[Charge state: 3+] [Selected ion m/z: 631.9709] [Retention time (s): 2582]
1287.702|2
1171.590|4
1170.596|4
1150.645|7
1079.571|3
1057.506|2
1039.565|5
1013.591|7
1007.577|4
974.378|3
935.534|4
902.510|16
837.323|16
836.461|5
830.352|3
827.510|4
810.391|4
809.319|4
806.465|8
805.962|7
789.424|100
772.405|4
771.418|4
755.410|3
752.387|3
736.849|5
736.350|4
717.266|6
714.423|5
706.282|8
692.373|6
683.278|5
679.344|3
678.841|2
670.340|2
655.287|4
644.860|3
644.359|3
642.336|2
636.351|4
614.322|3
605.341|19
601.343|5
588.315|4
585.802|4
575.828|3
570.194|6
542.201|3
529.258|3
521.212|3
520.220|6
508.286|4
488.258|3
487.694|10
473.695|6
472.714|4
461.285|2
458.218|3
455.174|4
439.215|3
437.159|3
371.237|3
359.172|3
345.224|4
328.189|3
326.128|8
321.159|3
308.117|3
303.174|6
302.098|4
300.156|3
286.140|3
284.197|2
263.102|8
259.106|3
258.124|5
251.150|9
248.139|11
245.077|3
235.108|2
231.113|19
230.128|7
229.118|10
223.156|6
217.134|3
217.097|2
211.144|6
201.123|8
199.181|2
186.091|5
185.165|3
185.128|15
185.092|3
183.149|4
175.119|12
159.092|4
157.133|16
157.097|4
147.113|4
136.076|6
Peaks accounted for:
- 789.424: y7
- 605.341: y5
- 902.510: y8
- 837.323: b7-H2O
- 175.119: y1
- 248.139: a2
- 487.694: b8-H2O++
- 251.150: internal-HL
- 706.282: b6-H2O
- 326.128: internal-GMH
- 263.102: internal-FD
- 303.174: y5++
- 692.373: y6
- 223.156: internal-HL-CO
- 520.220: b4-H2O
- 136.076: Imm-Y
- 211.144: internal-LP
- 736.849: y13++ 13C
- 1039.565: y9
- 258.124: b2-H2O
- 157.097: internal-PS-CO
- 302.098: internal-DEG
- 736.350: y13++
- 771.418: y7-H2O
- 455.174: internal-EGMH
- 508.286: y4
- 183.149: internal-LP-CO
- 1171.590: y10 13C
- 772.405: y7-NH3
- 345.224: y3
- 1170.596: y10
- 588.315: y5-NH3
- 585.802: y10++
- 974.378: b8-H2O
- 185.092: internal-PS
- 614.322: y11++
- 679.344: y12++ 13C
- 245.077: internal-DE
- 439.215: internal-GMHL
- 259.106: b2-NH3
- 235.108: internal-FD-CO
- 678.841: y12++
Call: QFFDEGMHLPSPYGIR
Confidence: very strong
PTMs: none; Chemical formula: C87H124N22O24S; Precursor mass error: +1.5 ppm; Cleavages seen: 12 of 15; Measured neutral mass: 1892.891 Da
Probable co-eluting peptide: AIVPLIHHWLIIQGQR, charge 3, m/z 632.04; its peaks: b2 185.128, b3 284.197, y4 488.258, y5 601.343, y6 714.423, y7 827.510, y8 1013.591, y9 1150.645, y10 1287.702

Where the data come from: The material is from Salmonella enterica subsp. enterica serovar Cerro. Sample details: strain: Cerro 87; material: cell lysate pull-down; medium: LB; treatment: PT-modified DNA probe B12 pull-down. Digestion enzyme: trypsin. Instrument = Q Exactive.